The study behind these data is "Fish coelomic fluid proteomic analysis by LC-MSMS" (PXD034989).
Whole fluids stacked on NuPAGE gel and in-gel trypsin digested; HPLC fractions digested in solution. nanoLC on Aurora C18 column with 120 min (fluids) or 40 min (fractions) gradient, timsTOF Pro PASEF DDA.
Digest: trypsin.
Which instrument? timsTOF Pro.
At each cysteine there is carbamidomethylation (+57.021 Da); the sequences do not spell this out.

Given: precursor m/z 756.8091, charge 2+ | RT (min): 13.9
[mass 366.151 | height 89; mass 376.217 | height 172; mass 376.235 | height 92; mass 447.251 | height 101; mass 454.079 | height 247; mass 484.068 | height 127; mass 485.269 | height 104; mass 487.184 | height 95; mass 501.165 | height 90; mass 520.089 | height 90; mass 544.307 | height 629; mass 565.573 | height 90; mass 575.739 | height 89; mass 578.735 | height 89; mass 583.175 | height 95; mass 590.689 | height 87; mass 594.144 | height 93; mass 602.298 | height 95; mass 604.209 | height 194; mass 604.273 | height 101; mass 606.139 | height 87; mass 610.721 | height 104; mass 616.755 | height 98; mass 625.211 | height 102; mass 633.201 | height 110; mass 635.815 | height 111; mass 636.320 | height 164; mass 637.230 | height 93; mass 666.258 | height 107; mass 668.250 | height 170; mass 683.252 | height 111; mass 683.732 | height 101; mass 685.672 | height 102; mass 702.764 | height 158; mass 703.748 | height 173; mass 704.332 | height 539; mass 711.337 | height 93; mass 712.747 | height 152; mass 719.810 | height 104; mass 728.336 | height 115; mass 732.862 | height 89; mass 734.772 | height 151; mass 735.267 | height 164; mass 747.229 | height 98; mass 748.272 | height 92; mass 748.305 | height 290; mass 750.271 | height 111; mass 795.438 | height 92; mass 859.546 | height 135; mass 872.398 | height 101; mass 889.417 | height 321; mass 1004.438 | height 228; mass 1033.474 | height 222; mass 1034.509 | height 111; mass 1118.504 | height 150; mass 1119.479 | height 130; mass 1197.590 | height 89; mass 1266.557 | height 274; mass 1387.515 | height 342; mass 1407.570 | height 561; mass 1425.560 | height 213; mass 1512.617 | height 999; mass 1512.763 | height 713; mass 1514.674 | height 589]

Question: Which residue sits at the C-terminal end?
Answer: K, that is, lysine.

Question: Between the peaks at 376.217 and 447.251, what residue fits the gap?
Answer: The step is 71.034; alanine (A) has residue mass 71.037 and matches it.

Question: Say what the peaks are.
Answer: y3 +TQK = 376.217; y4 +A = 447.251; y5 +P = 544.307; y6 +C = 704.332; y8 +GQ = 889.417; y9 +D = 1004.438; y10 +N = 1118.504; y12 +CF = 1425.560; y8-NH3 = 872.398; y12-H2O = 1407.570; parent-NH3++ = 748.305; parent = 1512.617

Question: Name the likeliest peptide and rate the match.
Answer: SCFNDGQCPATQK
Match probability: 99%